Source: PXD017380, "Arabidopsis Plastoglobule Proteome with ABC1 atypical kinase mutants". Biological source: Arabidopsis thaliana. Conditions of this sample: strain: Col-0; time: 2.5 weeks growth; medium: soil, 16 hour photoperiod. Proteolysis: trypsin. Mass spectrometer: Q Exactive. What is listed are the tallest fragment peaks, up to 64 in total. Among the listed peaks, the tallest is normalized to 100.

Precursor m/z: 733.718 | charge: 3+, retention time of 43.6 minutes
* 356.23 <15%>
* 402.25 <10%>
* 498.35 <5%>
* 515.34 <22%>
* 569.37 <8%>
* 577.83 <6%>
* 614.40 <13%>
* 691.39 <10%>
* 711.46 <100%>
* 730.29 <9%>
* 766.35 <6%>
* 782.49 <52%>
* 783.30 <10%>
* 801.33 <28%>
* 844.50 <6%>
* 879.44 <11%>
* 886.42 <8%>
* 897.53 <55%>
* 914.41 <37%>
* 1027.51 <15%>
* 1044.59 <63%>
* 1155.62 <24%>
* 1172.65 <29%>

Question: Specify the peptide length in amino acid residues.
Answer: Residues: 20.

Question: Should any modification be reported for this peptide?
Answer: Yes. To report: deamidation on Q6.

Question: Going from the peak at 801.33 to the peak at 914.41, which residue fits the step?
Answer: Peak-to-peak difference 113.08; matches leucine or isoleucine (L/I), residue mass 113.08.

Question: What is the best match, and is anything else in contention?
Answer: ALGEAQ[Deamidated]DDILQFDAPVLINR
How sure: highly likely

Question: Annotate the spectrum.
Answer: 711.46 [y_6]; 1044.59 [y_9]; 897.53 [y_8]; 782.49 [y_7]; 914.41 [b_9]; 1172.65 [y_10]; 801.33 [b_8]; 1155.62 [y_10-NH3]; 515.34 [y_4]; 356.23 [y_6++]; 1027.51 [b_10]; 614.40 [y_5]; 402.25 [y_3]; 886.42 [a_9]; 577.83 [y_10-H2O++]

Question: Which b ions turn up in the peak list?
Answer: b8, b9 and b10.

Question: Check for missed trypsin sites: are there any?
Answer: The peptide contains none.

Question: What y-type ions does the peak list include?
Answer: y3, y4, y5, y6, y7, y8, y9 and y10.